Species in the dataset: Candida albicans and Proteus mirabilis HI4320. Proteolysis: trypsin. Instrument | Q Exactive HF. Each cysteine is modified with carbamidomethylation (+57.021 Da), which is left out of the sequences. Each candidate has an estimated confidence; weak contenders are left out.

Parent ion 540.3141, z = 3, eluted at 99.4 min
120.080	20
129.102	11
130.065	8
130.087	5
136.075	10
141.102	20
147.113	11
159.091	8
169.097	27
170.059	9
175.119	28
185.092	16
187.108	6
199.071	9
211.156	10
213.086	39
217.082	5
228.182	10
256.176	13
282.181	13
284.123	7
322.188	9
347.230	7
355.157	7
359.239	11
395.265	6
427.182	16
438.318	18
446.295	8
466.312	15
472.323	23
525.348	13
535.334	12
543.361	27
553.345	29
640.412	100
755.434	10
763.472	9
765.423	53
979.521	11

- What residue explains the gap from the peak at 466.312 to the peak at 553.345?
  It works out to 87.033, which fits serine (S) (residue mass 87.032).

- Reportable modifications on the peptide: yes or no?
  No, none.

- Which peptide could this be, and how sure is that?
  RVPLSPDVDPAILAR
How sure: 99%

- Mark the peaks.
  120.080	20 [b2-NH3++]
129.102	11 [?]
130.065	8 [?]
130.087	5 [?]
136.075	10 [?]
141.102	20 [int PA-CO]
147.113	11 [?]
159.091	8 [?]
169.097	27 [int PA]
170.059	9 [?]
175.119	28 [y1+]
185.092	16 [int SP]
187.108	6 [?]
199.071	9 [?]
211.156	10 [?]
213.086	39 [int PD]
217.082	5 [?]
228.182	10 [a2+]
256.176	13 [b2+]
282.181	13 [int PAI]
284.123	7 [int DPA]
322.188	9 [?]
347.230	7 [?]
355.157	7 [?]
359.239	11 [y3+]
395.265	6 [int PAIL]
427.182	16 [int PDVD]
438.318	18 [a4+]
446.295	8 [?]
466.312	15 [b4+]
472.323	23 [y4+]
525.348	13 [a5+]
535.334	12 [b5-H2O+]
543.361	27 [y5+]
553.345	29 [b5+]
640.412	100 [y6+]
755.434	10 [y7+]
763.472	9 [?]
765.423	53 [b7+]
979.521	11 [b9+]

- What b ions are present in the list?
  b2, b4, b5, b7 and b9.

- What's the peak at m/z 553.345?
  The ion at m/z 553.345 is b5+, corresponding to the first 5 residues (RVPLS), charge 1+.

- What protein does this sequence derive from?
  ATP-dependent zinc metalloprotease FtsH (ftsH, B4F2B3, Proteus mirabilis), residues 337 to 351.